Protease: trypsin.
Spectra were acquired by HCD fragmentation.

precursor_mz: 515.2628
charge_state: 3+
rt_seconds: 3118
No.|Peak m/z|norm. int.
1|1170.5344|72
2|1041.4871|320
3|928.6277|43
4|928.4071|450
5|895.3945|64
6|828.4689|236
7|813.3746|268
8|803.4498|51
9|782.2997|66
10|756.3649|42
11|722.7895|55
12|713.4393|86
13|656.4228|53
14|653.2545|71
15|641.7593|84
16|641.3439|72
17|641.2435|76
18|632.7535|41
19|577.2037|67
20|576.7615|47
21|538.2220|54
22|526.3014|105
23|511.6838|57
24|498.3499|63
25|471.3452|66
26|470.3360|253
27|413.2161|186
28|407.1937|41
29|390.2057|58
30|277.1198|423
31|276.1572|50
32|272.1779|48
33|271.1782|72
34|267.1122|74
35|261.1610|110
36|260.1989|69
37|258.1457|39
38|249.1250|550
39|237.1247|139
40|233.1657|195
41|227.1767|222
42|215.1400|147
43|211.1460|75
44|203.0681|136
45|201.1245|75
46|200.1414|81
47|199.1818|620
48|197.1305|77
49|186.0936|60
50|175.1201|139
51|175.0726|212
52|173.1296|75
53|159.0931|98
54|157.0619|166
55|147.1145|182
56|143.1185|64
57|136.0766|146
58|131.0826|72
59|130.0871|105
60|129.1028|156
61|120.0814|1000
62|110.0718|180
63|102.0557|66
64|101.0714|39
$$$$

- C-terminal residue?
  Lysine [K].

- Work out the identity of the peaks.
  102.0557 (imm. E), 110.0718 (imm. H), 120.0814 (imm. F), 129.1028 (y1-H2O), 130.0871 (y1-NH3), 147.1145 (y1), 199.1818 (a2), 227.1767 (b2), 233.1657 (internal LF-CO), 249.1250 (internal FE-CO), 258.1457 (y2-H2O), 261.1610 (internal LF), 267.1122 (internal HE), 276.1572 (y2), 277.1198 (internal FE), 390.2057 (internal LFE), 407.1937 (y7^2), 413.2161 (y3), 526.3014 (y4), 576.7615 (y10-H2O^2), 756.3649 (y6), 813.3746 (y7), 928.4071 (y8), 1041.4871 (y9), 1170.5344 (y10)

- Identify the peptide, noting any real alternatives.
  ILFEIN(deam)GDDLHEK (0.99)

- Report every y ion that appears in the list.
  y1, y2, y3, y4, y6, y7, y8, y9 and y10.

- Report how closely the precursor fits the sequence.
  Using the theoretical m/z of 515.2595, one obtains an error of +6.5 ppm.

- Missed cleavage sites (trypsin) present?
  The peptide contains none.